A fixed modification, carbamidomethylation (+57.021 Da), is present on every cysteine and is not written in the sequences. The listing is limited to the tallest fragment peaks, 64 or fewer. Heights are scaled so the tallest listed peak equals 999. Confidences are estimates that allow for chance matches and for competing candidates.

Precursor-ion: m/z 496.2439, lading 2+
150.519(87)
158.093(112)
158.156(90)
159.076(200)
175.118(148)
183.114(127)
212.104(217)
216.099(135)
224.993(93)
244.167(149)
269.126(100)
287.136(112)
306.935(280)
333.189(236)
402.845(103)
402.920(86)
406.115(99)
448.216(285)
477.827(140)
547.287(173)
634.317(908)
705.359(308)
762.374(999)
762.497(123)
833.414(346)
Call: ASAGASVDSAR (0.99)
Chemical formula: C38H66N14O17 | Monoisotopic mass: 990.4730 Da | Share of listed intensity explained: 76% | Measured neutral mass: 990.473 Da | Order not shown by the fragments: A1-S2, S9-A10
Peaks accounted for: 175.118 [y1] | 333.189 [y3] | 448.216 [y4] | 547.287 [y5] | 634.317 [y6] | 705.359 [y7] | 762.374 [y8] | 833.414 [y9] | 159.076 [b2] | 287.136 [b4] | 158.093 [y1-NH3] | 212.104 [b3-H2O] | 269.126 [b4-H2O] | 216.099 [internal-SAG]

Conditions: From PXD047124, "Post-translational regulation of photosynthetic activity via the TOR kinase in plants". The origin of the sample is Nicotiana benthamiana. For digestion, trypsin was used. Data were collected with HCD fragmentation on Q Exactive.